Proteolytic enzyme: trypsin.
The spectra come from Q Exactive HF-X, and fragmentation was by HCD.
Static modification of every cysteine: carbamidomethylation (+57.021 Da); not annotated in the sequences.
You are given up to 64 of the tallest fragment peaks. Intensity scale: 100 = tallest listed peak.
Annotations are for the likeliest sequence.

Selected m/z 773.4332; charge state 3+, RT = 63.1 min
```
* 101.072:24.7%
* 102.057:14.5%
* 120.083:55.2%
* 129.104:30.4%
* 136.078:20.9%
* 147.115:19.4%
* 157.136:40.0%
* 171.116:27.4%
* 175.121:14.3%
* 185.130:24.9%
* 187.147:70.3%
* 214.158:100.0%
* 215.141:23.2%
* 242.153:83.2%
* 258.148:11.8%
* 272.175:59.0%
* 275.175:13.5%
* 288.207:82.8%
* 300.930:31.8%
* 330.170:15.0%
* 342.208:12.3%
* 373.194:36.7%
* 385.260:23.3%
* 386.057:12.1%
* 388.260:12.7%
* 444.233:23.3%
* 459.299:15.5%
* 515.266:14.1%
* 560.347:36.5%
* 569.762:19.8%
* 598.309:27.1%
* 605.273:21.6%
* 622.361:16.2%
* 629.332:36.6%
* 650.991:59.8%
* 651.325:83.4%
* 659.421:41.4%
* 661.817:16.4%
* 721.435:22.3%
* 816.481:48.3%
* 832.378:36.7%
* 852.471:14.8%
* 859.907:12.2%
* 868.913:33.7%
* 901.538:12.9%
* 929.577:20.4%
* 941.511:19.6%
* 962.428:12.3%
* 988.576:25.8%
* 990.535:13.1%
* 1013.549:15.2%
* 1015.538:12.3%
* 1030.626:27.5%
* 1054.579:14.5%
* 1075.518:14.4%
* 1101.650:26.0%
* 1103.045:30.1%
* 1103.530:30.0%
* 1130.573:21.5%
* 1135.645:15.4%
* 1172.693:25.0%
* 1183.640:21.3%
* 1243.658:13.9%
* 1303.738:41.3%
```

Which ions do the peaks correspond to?
101.072 immonium Q, 102.057 immonium E, 120.083 immonium F, 129.104 y1-H2O, 147.115 y1, 157.136 a2, 185.130 b2, 258.148 y2-NH3, 275.175 y2, 330.170 SEL internal, 342.208 ILD internal, 388.260 y3, 459.299 y4, 560.347 y5, 659.421 y6, 901.538 y8, 941.511 b9, 988.576 y9, 1013.549 b19-H2O++, 1054.579 b10, 1135.645 y10, 1183.640 b11

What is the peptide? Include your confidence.
AILDEKGDVLEFSELVTAIQK
How sure: 0.99
Competing matches: n/a

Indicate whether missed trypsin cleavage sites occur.
Missed sites: 1, after K6.

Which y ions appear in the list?
y1, y2, y3, y4, y5, y6, y8, y9 and y10.

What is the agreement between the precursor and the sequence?
The calculated m/z equals 773.4212; accordingly, the error equals +15.5 ppm.